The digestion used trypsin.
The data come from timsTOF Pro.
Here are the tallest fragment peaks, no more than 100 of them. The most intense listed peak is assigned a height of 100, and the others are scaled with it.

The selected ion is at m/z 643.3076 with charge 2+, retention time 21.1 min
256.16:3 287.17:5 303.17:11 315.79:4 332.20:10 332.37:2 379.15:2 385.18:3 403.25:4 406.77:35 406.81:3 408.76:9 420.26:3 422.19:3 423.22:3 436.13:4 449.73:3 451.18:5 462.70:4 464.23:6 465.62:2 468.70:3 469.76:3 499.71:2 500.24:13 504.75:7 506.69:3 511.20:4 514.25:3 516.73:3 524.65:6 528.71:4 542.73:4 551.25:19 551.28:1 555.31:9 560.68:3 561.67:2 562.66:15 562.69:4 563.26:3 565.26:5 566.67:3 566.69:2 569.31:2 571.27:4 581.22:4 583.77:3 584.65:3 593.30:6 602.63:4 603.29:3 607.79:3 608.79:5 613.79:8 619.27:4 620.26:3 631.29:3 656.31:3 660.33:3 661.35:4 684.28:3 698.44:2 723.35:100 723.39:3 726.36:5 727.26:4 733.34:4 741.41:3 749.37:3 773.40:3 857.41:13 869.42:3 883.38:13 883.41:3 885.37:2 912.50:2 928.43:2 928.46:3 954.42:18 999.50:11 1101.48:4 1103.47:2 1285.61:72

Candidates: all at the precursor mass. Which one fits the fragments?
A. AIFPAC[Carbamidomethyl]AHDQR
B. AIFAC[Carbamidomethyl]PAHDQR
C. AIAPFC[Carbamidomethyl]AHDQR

Select B (AIFAC[Carbamidomethyl]PAHDQR). A count of matched b and y ions gives 6 for A, 9 for B and 5 for C.

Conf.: confident, 99%
Matched peaks: y2 at 303.17 | b3 at 332.20 | y8-H2O^2 at 468.70 | y9-NH3^2 at 542.73 | y9^2 at 551.25 | b5 at 563.26 | y10^2 at 607.79 | y6 at 723.35 | y7 at 883.38 | y8 at 954.42 | y9 at 1101.48 | precursor at 1285.61